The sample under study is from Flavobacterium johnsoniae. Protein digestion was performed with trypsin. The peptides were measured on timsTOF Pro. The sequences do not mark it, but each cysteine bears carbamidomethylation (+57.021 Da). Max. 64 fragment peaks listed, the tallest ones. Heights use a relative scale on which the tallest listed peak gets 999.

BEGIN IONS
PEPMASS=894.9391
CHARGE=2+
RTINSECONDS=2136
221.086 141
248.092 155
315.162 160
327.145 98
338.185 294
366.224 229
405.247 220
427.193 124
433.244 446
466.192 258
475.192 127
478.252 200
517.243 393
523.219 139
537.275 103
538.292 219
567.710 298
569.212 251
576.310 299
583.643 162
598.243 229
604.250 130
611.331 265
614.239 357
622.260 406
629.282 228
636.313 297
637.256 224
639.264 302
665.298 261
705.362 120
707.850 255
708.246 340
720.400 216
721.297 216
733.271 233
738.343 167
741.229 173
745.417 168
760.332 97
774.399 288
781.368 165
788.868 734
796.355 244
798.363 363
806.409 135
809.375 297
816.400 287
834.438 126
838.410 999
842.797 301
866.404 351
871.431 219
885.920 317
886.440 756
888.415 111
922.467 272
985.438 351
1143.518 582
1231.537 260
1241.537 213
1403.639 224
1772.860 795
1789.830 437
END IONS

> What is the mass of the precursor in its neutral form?
Mass (neutral) 1787.864 Da, computed as (m/z − 1.00728) × 2.

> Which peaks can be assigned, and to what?
y2 +YR 338.185, y4 +AQ 537.275, y6 +PM(ox) 781.368, y8 +FG 985.438, y10 +TG 1143.518, y11^2 +N 629.282, y14^2 +YGV 788.868, b4 433.244, a4 405.247, prec-H2O^2 885.920, prec-NH3^2 886.440

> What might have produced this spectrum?
VIYGVNTGFGPM(ox)AQYR
Match confidence: almost certain, 99%
Competing matches: none close